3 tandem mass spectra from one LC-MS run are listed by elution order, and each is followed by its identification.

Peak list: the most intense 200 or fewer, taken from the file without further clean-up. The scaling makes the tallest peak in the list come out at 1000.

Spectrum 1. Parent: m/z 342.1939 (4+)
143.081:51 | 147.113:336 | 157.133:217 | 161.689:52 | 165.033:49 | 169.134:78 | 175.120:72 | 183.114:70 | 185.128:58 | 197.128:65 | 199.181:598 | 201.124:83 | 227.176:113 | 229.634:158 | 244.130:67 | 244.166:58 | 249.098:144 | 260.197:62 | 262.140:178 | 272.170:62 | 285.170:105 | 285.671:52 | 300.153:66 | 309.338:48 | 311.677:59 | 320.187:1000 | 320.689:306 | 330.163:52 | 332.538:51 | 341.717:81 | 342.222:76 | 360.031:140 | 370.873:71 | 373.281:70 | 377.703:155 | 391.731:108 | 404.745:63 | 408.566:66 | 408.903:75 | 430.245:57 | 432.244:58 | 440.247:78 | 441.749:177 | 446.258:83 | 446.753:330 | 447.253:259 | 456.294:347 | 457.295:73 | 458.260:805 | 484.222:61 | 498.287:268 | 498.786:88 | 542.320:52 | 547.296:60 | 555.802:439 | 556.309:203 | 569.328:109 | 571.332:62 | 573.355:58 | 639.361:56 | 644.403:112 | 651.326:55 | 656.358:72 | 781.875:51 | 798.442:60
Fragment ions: 175.120 y(1) +R | 272.170 y(2) +P | 542.320 y(4) +NR | 639.361 y(5) +P | 320.187 y(5)++ | 377.703 y(6)++ +D | 441.749 y(7)++ +K | 498.287 y(8)++ +L | 555.802 y(9)++ +D | 370.873 y(9)+++ | 408.566 y(10)+++ +L | 432.244 y(11)+++ +A | 143.081 b(2) +AA | 311.677 y(5)-NH3++ | 547.296 y(9)-NH3++ | 300.153 int(ALD) | 320.689 y(5)++ iso1 | 408.903 y(10)+++ iso1 | 498.786 y(8)++ iso1 | 556.309 y(9)++ iso1
Proposed peptide: AALDLKDPNRPR (0.99)
Modifications: none; Mass error: -4.3 ppm; Backbone bonds with an ion: 10 of 11; Order not fixed by the main ion series: N9-R10

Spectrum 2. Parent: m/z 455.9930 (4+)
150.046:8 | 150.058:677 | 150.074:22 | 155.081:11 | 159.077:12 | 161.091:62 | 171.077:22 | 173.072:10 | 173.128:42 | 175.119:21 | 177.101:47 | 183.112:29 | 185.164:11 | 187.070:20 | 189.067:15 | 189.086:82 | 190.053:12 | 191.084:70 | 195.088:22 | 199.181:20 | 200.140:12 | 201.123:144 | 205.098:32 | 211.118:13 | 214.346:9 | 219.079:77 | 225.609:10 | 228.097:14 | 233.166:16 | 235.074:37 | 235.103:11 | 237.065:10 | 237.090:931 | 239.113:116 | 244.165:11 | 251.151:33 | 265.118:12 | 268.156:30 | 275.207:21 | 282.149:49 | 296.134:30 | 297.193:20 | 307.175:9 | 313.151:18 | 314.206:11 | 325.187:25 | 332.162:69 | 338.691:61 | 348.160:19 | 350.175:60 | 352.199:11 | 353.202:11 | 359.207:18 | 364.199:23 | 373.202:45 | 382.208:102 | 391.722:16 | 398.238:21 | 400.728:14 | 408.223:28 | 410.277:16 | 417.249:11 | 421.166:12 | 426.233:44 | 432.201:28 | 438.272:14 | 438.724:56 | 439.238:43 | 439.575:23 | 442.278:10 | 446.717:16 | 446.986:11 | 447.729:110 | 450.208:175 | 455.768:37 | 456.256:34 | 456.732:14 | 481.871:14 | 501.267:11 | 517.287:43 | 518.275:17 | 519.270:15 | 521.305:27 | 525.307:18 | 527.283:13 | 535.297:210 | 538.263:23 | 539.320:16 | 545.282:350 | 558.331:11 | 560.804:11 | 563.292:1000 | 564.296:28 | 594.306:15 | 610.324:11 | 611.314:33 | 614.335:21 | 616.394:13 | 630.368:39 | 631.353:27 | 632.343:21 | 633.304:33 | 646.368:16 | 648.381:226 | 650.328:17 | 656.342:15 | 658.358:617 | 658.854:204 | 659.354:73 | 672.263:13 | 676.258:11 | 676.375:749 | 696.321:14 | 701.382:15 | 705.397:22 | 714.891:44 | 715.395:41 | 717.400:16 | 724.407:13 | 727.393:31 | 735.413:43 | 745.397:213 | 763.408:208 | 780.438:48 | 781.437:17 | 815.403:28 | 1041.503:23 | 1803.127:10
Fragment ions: 275.207 y(2) +KK | 251.151 y(4)++ +PE | 558.331 y(5) +G | 705.397 y(6) +F | 353.202 y(6)++ | 658.358 y(11)++ | 439.238 y(11)+++ | 714.891 y(12)++ +I | 189.086 b(2) +ST | 501.267 b(9)++ | 171.077 b(2)-H2O | 228.097 b(3)-H2O | 161.091 a(2) | 439.575 y(11)+++ iso1 | 658.854 y(11)++ iso1 | 659.354 y(11)++ iso2 | 715.395 y(12)++ iso1
Proposed peptide: STGFIPIREDFGPEKK (0.90)
Modifications: none; Mass error: -2.2 ppm; Backbone bonds with an ion: 8 of 15; Order not fixed by the main ion series: S1-T2, G3-F4, P6-E9, P13-E14

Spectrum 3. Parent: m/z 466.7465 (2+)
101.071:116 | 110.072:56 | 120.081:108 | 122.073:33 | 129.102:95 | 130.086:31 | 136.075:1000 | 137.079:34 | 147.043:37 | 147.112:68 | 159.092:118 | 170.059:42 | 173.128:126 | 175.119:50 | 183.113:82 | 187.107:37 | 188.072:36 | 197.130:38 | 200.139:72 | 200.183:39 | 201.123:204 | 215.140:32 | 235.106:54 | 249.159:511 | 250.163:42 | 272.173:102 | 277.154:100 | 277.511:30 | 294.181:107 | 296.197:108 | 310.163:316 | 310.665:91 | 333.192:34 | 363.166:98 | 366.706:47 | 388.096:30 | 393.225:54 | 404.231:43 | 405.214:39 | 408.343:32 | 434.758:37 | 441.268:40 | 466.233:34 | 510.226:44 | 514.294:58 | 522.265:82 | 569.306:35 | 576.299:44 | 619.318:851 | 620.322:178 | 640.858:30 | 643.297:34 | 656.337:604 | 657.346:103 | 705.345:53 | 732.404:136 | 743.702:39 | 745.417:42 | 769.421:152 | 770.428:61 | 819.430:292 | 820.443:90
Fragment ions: 147.112 y(1) +K | 294.181 y(2) +F | 569.306 y(4) +FQ | 656.337 y(5) +S | 769.421 y(6) +L | 277.154 b(2) +YL | 129.102 y(1)-H2O | 130.086 y(1)-NH3 | 405.214 y(3)-NH3 | 249.159 a(2) | 173.128 int(LS-CO) | 183.113 int(LS-H2O) | 201.123 int(LS) | 235.106 int(SF) | 363.166 int(SFQ) | 101.071 imm. Q | 120.081 imm. F | 136.075 imm. Y | 137.079 imm. Y iso1 | 250.163 a(2) iso1 | 657.346 y(5) iso1 | 770.428 y(6) iso1
Proposed peptide: YLSFQFK (0.99)
Modifications: none; Mass error: -2.0 ppm; Backbone bonds with an ion: 5 of 6; Order not fixed by the main ion series: F4-Q5

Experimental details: The sample under study is from Cricetulus griseus. Conditions of this sample: strain: CHO-K1 (monoclonal antibody producing); material: cells; medium: SFM-II; treatment: 37 °C (no shift). For digestion, trypsin was used. Note that the data were acquired on Orbitrap Eclipse with HCD fragmentation.